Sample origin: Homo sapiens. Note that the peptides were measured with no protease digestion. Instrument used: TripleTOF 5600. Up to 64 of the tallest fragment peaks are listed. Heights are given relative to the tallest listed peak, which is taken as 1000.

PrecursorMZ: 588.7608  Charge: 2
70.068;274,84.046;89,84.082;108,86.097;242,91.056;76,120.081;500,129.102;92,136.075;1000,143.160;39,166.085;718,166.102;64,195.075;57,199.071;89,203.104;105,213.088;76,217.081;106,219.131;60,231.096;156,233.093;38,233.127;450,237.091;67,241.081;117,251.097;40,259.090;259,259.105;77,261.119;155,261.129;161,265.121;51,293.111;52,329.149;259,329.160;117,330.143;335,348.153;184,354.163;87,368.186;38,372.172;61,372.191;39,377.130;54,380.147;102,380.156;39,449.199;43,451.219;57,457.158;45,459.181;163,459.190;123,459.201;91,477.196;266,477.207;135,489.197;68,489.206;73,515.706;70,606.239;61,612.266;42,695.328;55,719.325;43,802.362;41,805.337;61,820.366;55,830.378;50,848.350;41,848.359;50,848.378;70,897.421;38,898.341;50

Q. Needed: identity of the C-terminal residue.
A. F, that is, phenylalanine.

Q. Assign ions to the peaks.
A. imm Y at 136.075, y1 at 166.085, imm F at 120.081, internal-PY-CO at 233.127, internal-PYS-H2O at 330.143, internal-PYSE at 477.196, b2 at 259.090, y2 at 329.149, imm L/I at 86.097, internal-PYS at 348.153, a2 at 231.096, internal-PY at 261.119, b2-H2O at 241.081, internal-SE at 217.081, internal-SE-H2O at 199.071, b3-H2O at 354.163, y6 at 805.337, b3 at 372.172, b4-H2O at 451.219, a7 at 820.366, internal-EY at 293.111, b7 at 848.359, b6 at 719.325

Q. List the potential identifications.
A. EELPYSEYF
Assignment confidence: 99%
Not ruled out: n/a

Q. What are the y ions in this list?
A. y1, y2 and y6.